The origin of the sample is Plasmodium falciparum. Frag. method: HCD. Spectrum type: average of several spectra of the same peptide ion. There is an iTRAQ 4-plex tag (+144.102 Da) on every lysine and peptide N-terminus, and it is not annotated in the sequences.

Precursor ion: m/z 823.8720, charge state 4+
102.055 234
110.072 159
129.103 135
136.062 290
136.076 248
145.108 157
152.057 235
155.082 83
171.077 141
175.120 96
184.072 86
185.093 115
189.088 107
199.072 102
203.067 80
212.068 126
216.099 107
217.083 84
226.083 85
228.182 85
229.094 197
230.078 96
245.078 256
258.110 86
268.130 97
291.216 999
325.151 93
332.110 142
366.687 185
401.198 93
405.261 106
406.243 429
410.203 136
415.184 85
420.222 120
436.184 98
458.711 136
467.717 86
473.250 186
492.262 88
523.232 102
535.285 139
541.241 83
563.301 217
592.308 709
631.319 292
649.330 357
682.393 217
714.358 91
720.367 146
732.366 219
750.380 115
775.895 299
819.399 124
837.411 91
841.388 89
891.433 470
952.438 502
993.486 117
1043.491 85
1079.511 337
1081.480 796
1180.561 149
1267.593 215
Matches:
  STSAASTSDEISGSEGPSTESTSTGNQGEDK (0.99)
Molecular formula: C123[13C]6H210N36[15N]2O62 | Taxon: Plasmodium falciparum
Matched peaks:
immonium E: 102.055
intact tag: 145.108
int. GP: 155.082
int. TS-H2O: 171.077
int. PS: 185.093
int. TS: 189.088
int. SE-H2O: 199.072
int. SD: 203.067
int. SE: 217.083
int. DE: 245.078
y1: 291.216
int. SDE: 332.110
y2: 406.243
int. PSTE: 415.184
b3: 420.222
b4-H2O: 473.250
y3: 535.285
y4: 592.308
b6-H2O: 631.319
b6: 649.330
y5: 720.367
b7-H2O: 732.366
b7: 750.380
b8: 837.411
y15++: 841.388
y7: 891.433
b9: 952.438
y9: 1079.511
b10: 1081.480
y10: 1180.561
y11: 1267.593